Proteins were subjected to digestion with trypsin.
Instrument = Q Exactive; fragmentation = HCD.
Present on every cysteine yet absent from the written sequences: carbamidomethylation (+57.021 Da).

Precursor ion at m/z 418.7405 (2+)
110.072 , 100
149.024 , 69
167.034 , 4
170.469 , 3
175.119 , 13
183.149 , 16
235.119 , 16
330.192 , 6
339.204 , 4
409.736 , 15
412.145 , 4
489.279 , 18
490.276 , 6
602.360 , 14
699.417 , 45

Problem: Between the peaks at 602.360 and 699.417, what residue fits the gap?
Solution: Spacing 97.057 -> proline (P), residue mass 97.053.

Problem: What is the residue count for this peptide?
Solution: The peptide has 7 residues.

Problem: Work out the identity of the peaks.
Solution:
175.119,y1
489.279,y4
602.360,y5
699.417,y6
235.119,b2
330.192,b3-H2O
409.736,prec-H2O(2+)
339.204,int(PIQ)
110.072,H immonium

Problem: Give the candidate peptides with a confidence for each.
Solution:
1) HPIQVSR, firm

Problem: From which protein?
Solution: ATPase family AAA domain-containing protein 3A (ATAD3A, Q9NVI7), residues 299 to 305 (other genes whose proteins hold it: 1).